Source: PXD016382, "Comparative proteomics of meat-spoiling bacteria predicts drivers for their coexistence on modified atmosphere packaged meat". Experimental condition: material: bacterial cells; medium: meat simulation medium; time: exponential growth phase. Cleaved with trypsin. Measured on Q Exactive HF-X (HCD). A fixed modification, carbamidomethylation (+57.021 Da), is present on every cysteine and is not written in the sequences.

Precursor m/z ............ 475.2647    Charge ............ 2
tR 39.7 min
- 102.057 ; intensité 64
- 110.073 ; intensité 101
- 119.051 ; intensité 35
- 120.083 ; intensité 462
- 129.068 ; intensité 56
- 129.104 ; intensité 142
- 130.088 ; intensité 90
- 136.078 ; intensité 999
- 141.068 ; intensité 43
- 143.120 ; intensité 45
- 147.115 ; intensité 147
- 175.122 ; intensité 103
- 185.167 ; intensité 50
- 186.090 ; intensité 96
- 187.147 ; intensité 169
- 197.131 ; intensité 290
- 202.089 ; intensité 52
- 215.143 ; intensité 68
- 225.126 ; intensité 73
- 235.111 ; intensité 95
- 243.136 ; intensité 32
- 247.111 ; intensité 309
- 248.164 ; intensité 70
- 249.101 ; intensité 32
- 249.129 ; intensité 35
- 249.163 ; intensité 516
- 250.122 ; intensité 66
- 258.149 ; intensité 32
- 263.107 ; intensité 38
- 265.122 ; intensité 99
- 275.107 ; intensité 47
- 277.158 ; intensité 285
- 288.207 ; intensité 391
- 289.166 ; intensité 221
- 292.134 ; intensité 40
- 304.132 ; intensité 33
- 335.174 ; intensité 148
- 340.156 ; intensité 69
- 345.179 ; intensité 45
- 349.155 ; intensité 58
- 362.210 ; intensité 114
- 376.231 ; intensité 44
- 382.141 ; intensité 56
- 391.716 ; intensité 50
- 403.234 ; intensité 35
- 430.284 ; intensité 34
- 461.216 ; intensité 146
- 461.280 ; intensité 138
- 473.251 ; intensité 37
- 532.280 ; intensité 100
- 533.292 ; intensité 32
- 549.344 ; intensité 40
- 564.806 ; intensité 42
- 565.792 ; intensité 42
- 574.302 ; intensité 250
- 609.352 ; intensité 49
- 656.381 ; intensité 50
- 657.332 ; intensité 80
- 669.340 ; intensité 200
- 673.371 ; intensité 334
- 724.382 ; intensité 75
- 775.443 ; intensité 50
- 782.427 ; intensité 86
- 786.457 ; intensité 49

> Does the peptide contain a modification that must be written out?
No, nothing to report.

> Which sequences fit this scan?
* YLVLGDNR (confidence 0.99)

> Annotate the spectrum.
136.078 imm(Y) | 175.122 y1 | 249.163 a2 | 277.158 b2 | 289.166 y2 | 376.231 b3 | 461.216 y4 | 574.302 y5 | 673.371 y6 | 786.457 y7
Likely co-fragmented peptide: EYANYLHEDLR (3+, m/z 474.90): 288.207 y2 | 403.234 y3 | 532.280 y4 | 669.340 y5 | 782.427 y6